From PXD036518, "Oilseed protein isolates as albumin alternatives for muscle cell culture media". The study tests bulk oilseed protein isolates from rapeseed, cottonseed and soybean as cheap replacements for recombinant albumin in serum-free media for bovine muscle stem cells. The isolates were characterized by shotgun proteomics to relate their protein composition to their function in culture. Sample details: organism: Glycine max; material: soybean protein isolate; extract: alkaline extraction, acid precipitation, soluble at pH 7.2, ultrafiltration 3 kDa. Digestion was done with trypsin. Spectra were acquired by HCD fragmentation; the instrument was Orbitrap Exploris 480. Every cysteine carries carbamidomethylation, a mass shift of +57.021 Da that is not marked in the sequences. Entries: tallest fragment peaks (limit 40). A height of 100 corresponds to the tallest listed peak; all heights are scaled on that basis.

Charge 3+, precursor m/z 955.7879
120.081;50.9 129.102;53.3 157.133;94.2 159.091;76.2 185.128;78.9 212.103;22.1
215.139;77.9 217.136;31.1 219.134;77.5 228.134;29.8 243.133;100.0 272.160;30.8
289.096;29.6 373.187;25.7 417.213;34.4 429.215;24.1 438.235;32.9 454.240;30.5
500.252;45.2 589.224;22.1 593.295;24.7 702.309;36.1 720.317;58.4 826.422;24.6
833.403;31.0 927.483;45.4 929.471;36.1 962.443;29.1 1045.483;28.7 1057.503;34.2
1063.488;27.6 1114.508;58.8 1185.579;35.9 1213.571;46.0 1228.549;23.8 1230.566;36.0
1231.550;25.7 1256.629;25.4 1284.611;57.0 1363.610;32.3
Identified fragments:
219.134 y2
243.133 b2
720.317 b7
833.403 b8
962.443 b9
1063.488 b10
1363.610 b12
272.160 y3-H2O
702.309 b7-H2O
1045.483 b10-H2O
1231.550 b11-H2O
215.139 a2
157.133 internal AL-CO
185.128 internal AL
212.103 internal NP
228.134 internal AGV
289.096 internal QC
373.187 internal PFQ
454.240 internal PNNK
120.081 imm F
159.091 imm W
First choice: IESEGGFIETWNPNNKPFQCAGVALS, 0.90
PTMs: only the fixed ones
Explained intensity: 59%
Cleavages seen: 7 of 25
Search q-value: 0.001
Specificity: one end was not made by the enzyme
Stretches of unproven order: I1-E2, S3-F7, W11-N12, P13-A24, L25-S26